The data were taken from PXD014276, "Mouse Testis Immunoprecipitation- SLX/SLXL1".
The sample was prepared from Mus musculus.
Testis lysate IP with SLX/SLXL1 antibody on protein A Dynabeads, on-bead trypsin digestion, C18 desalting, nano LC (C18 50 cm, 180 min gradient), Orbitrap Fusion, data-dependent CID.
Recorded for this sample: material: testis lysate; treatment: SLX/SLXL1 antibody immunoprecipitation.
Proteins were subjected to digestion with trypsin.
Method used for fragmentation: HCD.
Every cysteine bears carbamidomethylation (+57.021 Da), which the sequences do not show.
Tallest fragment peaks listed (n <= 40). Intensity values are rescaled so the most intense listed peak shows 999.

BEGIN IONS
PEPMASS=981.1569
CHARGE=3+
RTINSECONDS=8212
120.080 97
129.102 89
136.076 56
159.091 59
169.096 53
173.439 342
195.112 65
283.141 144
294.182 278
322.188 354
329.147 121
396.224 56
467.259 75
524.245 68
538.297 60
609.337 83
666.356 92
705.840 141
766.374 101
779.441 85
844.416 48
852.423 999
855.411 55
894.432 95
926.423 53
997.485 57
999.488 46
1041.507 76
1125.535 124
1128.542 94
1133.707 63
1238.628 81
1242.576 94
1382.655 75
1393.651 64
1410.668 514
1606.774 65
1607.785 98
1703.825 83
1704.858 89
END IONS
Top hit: AEQMPGQLAAAGLPPVPANSFQLESDFR
How sure: near certain, 99%
Mods: none
Formula: C130H201N35O41S
Monoisotopic mass: 2940.4440 Da
Precursor error: +1.7 ppm
Share of listed intensity explained: 80%
Protein: RNA polymerase II-associated protein 3 (Rpap3, Q9D706)
Location: 525-552
Order not fixed by the main ion series: A1-Q3, M4-L8, A11-G12, P15-V16, P17-A18, L23-E24, S25-D26, F27-R28
Ion assignments:
immonium F: 120.08
PA internal: 169.10
PP internal: 195.11
PGQ internal: 283.14
PPV internal: 294.18
y2: 322.19
b3: 329.15
PGQL internal: 396.22
PGQLA internal: 467.26
y4: 524.25
PGQLAA internal: 538.30
y12^2+: 705.84
y6: 766.37
y15^2+: 852.42
b8: 855.41
y7: 894.43
b9: 926.42
b10: 997.49
y19-H2O^2+: 999.49
y8: 1041.51
b12: 1125.54
y9: 1128.54
b13: 1238.63
y10: 1242.58
y12-NH3: 1393.65
y12: 1410.67
y14: 1606.77
y14 isotope: 1607.79
y15: 1703.83